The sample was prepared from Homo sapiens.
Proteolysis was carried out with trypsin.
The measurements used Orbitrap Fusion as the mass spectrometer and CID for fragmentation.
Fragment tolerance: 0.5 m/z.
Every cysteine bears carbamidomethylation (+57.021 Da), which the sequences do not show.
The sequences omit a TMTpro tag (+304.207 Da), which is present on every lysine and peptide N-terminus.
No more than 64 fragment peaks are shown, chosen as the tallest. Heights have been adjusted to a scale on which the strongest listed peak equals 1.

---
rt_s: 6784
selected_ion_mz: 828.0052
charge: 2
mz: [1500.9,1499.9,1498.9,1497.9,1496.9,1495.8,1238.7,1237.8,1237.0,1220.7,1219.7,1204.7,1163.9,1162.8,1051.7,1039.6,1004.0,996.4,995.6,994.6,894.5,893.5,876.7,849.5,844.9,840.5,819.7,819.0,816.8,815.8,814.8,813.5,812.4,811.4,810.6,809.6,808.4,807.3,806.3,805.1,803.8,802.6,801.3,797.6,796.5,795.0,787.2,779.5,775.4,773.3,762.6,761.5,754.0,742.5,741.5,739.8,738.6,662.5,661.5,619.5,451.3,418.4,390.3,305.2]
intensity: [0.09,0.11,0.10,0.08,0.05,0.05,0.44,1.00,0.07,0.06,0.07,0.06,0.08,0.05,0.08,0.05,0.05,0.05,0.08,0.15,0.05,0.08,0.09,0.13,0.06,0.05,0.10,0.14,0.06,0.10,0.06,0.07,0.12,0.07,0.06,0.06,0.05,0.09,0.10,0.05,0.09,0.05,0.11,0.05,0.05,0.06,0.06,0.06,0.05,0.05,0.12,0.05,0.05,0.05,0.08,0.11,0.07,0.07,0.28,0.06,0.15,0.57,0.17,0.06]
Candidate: IPTYNTPLK (high)
Modifications: only the fixed ones
Chemical formula: C65[13C]14H129N13[15N]4O20
Calculated monoisotopic mass: 1653.9951 Da
Backbone bonds with an ion: 6 of 8
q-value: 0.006
Protein's organism: Homo sapiens
Precursor neutral mass: 1653.996 Da
Residues the ladder does not order: P2-T3, P7-L8
Peak identities: 451.3 y(1) | 661.5 y(3) | 762.6 y(4) | 876.7 y(5) | 1039.6 y(6) | 1237.8 y(8) | 619.5 y(8)^2+ | 418.4 b(1) | 779.5 b(4) | 893.5 b(5) | 994.6 b(6) | 1204.7 b(8) | 1219.7 y(8)-18 | 761.5 b(4)-18 | 390.3 a(1) | 819.0 precursor-18^2+ | 662.5 y(3) isotope | 894.5 b(5) isotope | 995.6 b(6) isotope | 1238.7 y(8) isotope